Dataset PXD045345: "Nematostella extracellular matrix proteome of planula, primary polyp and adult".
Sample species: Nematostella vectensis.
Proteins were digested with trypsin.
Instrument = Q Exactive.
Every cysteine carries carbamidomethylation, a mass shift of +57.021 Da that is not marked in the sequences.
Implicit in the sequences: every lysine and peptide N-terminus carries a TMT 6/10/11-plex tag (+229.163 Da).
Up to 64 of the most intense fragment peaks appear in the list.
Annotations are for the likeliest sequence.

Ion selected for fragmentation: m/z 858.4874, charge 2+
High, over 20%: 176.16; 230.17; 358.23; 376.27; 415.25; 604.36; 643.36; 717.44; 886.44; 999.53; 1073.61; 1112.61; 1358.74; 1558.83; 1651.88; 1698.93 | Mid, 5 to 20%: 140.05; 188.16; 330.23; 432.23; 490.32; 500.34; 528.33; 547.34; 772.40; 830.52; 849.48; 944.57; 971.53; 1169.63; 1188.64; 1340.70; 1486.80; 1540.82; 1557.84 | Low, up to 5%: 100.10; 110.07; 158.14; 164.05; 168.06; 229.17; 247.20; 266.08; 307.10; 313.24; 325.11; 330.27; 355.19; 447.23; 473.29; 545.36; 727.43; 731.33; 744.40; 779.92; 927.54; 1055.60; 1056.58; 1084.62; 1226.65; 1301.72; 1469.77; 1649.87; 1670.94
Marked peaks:
tag ion	230.17
y(4)	604.36
b(4)	643.36
b(1)	358.23
b(7)	999.53
b(6)	886.44
y(5)	717.44
y(1)	376.27
b(8)	1112.61
y(8)	1073.61
b(2)	415.25
y(11)	1358.74
a(1)	330.23
b(3)	528.33
y(3)	547.34
b(5)	772.40
y(7)	944.57
y(9)	1188.64
a(3)	500.34
precursor-H2O++	849.48
y(6)	830.52
a(7)	971.53
y(2)	490.32
b(9)	1169.63
b(11)	1340.70
y(8)-H2O	1055.60
b(10)	1226.65
a(8)	1084.62
a(5)	744.40
y(10)	1301.72
y(2)-NH3	473.29
y(8)-NH3	1056.58
y(7)-NH3	927.54
Plausible peptides:
1. QGIDENLIGGNK (99%)
Modified residues: only the fixed ones | Formula: C68[13C]8H128N18[15N]2O24 | Theoretical neutral mass: 1714.9619 Da | Mass error: -1.0 ppm | Share of listed intensity explained: 71% | Bonds covered: 11 of 11 | Residues the ladder does not order: none